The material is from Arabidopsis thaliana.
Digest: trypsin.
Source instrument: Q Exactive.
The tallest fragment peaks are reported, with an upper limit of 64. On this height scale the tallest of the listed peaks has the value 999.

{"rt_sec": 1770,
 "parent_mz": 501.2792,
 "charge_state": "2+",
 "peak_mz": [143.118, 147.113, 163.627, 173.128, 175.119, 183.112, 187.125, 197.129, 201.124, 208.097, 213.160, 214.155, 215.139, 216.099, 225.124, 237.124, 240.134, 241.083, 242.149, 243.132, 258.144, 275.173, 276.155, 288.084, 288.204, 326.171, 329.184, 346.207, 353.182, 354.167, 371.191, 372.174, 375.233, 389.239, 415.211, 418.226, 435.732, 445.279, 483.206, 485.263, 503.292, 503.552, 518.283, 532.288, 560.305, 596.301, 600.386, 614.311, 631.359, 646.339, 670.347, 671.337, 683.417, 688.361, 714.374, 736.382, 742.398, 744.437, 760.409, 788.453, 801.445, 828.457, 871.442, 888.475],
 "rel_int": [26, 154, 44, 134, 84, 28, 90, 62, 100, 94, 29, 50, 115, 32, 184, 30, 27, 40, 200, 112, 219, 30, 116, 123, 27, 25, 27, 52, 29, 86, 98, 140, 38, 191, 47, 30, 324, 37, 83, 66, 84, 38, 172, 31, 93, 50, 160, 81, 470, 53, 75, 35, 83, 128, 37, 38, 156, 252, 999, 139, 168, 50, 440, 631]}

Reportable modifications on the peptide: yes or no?
The answer is no.

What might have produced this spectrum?
LQELELEK
Confidence in the match: almost certain

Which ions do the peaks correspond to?
147.113  y1
276.155  y2
389.239  y3
518.283  y4
631.359  y5
760.409  y6
888.475  y7
242.149  b2
371.191  b3
258.144  y2-H2O
742.398  y6-H2O
871.442  y7-NH3
435.732  y7-H2O++
225.124  b2-NH3
353.182  b3-H2O
354.167  b3-NH3
214.155  a2
215.139  int EL-CO
243.132  int EL
372.174  int ELE
485.263  int ELEL

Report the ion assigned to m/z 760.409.
Assignment for m/z 760.409: y6, i.e. the last 6 residues (ELELEK), charge 1+.